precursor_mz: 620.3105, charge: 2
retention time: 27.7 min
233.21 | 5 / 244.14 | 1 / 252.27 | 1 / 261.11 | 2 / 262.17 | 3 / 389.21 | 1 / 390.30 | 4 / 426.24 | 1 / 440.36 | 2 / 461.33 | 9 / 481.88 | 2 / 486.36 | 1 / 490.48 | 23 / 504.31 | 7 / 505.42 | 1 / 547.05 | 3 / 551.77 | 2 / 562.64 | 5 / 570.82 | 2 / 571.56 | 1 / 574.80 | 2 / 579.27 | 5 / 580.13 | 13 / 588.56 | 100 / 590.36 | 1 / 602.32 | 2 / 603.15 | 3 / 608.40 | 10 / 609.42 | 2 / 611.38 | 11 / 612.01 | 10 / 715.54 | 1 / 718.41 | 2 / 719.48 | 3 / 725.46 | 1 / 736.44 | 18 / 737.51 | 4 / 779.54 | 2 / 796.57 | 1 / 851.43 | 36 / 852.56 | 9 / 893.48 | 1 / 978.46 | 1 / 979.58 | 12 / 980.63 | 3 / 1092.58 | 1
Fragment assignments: 262.17 = y2 +SR, 390.30 = y3 +Q, 461.33 = y4 +A, 608.40 = y5 +F, 736.44 = y6 +Q, 851.43 = y7 +D, 979.58 = y8 +K, 490.48 = y8^2, 547.05 = y9^2 +L, 261.11 = b2 +M[Oxidation]L, 504.31 = b4 +KD, 779.54 = b6 +QF, 719.48 = y6-17, 233.21 = a2, 611.38 = p-18^2, 505.42 = b4 isotope, 609.42 = y5 isotope, 737.51 = y6 isotope, 852.56 = y7 isotope, 980.63 = y8 isotope
Top hit: M[Oxidation]LKDQFAQSR (firm)
Calculated mass: 1238.6078 Da
Matched intensity: 50%
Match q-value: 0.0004
Neutral mass: 1238.606 Da
Residues whose order the peaks leave open: S9-R10

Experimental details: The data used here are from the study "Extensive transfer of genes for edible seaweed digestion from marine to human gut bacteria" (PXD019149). Sample source (organism): Bacteroides thetaiotaomicron. Bacteroides thetaiotaomicron strain 3731 was grown on seaweed-derived carrageenan or galactose as the sole carbon source, in triplicate. Soluble, secreted and membrane proteomes were enriched and analysed by LC-MS/MS to find proteins used in seaweed polysaccharide degradation. Sample details: strain: 3731. Proteins were subjected to digestion with trypsin. Instrument and fragmentation method: LTQ Orbitrap Classic, CID. The fragment scans are low resolution (about ±0.5 m/z).